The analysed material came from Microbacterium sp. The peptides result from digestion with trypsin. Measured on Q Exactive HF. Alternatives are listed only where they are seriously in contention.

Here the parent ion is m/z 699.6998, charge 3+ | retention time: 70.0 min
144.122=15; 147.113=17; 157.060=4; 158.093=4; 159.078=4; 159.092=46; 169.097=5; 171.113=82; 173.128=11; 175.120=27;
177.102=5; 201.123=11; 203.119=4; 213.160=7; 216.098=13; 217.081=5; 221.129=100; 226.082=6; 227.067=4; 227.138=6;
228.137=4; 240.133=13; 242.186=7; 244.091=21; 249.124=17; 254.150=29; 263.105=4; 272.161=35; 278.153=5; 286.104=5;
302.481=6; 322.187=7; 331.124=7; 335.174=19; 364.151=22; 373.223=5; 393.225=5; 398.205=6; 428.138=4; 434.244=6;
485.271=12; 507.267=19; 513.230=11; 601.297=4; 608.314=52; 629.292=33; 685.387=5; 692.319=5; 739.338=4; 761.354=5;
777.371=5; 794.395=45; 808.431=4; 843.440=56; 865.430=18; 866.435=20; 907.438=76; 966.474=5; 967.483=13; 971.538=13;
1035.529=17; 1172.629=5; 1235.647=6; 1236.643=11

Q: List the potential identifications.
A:
1. GITFDTGGLSLKPAASM[+15.9949]VGMK, 0.90

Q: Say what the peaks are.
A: 147.113 -> y1+, 171.113 -> b2+, 216.098 -> internal-TGG, 240.133 -> internal-PAA, 254.150 -> b3-H2O+, 272.161 -> b3+, 278.153 -> y2+, 331.124 -> internal-DTGG, 335.174 -> y3+, 364.151 -> internal-TFD, 434.244 -> y4+, 692.319 -> b7+, 739.338 -> y7+, 843.440 -> y9-CH4SO+, 907.438 -> y9+, 967.483 -> b20-NH3++, 971.538 -> y10-CH4SO+, 1035.529 -> y10+, 1172.629 -> b12-H2O+, 1235.647 -> y12+
Probably co-isolated: DQKLTVENSDTAWTNAFR (3+), giving 175.120 -> y1+, 244.091 -> b2+, 322.187 -> y2+, 393.225 -> y3+, 485.271 -> b4+, 507.267 -> y4+, 608.314 -> y5+, 685.387 -> b6+, 794.395 -> y6+, 865.430 -> y7+, 966.474 -> y8+